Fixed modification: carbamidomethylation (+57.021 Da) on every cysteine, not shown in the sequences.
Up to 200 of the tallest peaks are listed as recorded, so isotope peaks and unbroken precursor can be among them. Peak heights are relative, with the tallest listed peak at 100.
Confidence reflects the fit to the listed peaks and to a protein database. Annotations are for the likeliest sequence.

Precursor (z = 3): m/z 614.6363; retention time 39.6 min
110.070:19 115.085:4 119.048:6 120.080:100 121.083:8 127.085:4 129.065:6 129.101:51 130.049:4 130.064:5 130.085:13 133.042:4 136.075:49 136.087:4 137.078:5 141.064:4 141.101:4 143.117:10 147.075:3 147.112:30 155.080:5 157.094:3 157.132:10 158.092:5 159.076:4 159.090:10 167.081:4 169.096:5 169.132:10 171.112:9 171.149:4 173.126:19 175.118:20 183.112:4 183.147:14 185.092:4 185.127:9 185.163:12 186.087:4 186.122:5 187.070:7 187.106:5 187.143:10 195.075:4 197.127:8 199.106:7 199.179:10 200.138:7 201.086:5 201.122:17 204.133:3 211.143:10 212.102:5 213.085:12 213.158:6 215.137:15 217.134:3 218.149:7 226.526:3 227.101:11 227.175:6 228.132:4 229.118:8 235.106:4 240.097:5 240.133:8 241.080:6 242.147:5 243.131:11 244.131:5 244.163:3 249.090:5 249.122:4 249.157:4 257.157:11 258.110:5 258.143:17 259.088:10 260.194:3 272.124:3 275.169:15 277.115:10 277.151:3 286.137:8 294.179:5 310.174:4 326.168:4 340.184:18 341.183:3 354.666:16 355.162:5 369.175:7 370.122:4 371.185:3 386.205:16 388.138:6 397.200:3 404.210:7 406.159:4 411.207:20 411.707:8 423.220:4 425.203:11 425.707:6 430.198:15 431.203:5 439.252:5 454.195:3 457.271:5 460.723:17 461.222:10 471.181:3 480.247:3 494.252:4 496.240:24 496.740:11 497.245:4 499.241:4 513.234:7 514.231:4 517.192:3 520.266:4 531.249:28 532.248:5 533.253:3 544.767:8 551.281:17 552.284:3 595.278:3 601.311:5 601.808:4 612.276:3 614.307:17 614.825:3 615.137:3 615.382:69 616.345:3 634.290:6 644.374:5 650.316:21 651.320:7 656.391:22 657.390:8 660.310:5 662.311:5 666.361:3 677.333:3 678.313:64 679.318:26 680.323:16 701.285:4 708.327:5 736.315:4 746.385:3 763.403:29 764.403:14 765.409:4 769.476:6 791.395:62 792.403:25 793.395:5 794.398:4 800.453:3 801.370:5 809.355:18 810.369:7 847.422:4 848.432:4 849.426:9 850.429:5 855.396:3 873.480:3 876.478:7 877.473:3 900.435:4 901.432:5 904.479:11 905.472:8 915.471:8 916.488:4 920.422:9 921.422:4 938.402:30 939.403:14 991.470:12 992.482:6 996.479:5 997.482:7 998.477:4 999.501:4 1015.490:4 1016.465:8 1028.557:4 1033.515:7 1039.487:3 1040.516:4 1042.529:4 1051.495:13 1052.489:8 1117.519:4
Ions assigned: imm(F) 120.08, imm(F) isotope 121.08, y1-H2O 129.10, y1-NH3 130.09, y1 147.11, b3 2+ 158.09, y2-H2O 257.16, y2-NH3 258.14, y2 275.17, y3-H2O 386.21, y3 404.21, int(EEF) 406.16, b4 430.20, b4 isotope 431.20, b5-H2O 513.23, b5-NH3 514.23, b5 531.25, b5 isotope 532.25, b5 2nd isotope 533.25, y4 551.28, y4 isotope 552.28, a6 650.32, a6 isotope 651.32, b6-H2O 660.31, y5-H2O 662.31, b6 678.31, b6 isotope 679.32, b6 2nd isotope 680.32, a7 763.40, a7 isotope 764.40, a7 2nd isotope 765.41, b7 791.40, b7 isotope 792.40, y6 809.36, b8 904.48, y7 938.40, y7 isotope 939.40, b9 1033.52, y8 1051.50
First choice: RGTDTFLIEEEFEQK (confidence 99%)
Formula: C81H124N20O29
Theoretical neutral mass: 1840.8843 Da
Error: +1.5 ppm
Matched intensity: 39%
Bond coverage: 11 of 14
Order not fixed by the main ion series: R1-T3

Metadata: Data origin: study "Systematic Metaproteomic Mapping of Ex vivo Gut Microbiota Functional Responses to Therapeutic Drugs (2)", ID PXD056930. Recorded for this sample: organism: human gut metagenome; material: feces (ex vivo cultured gut microbiota). Protease used: trypsin. Measured on Orbitrap Exploris 480 (HCD).